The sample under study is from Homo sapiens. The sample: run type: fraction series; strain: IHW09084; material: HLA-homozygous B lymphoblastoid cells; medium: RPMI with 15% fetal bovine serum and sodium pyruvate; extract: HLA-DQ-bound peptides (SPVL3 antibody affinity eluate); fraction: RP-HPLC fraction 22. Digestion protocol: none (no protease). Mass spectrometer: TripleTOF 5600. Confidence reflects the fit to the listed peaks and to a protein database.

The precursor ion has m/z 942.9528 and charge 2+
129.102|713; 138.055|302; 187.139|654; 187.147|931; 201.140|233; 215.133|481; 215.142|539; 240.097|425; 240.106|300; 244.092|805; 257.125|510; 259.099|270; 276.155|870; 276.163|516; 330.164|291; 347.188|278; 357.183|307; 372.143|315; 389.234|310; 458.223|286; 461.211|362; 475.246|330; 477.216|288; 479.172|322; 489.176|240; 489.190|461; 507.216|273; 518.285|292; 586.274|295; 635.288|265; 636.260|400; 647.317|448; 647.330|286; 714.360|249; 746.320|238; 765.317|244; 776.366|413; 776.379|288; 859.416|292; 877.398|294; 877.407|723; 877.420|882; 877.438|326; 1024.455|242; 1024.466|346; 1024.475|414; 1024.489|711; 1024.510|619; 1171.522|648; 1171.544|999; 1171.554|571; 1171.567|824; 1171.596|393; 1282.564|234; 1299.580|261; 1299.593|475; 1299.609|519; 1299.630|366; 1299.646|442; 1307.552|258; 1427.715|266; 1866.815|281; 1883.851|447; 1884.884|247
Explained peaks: 187.147 is a2 | 877.420 is y7 | 276.155 is y2 | 1024.489 is y8 | 1171.554 is y9 | 215.142 is b2 | 1299.609 is y10 | 776.366 is y6 | 389.234 is y3 | 586.274 is b5 | 859.416 is y7-18 | 518.285 is y4 | 330.164 is b3 | 458.223 is b4 | 647.330 is y5 | 1884.884 is precursor | 1282.564 is y10-17
Call: TLDQQQFFTEEELKE
Match probability: 99%
Other possibilities: none close
Elemental formula: C83H125N19O31; Share of listed intensity explained: 29%; Bond coverage: 12 of 14; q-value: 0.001; Species: Homo sapiens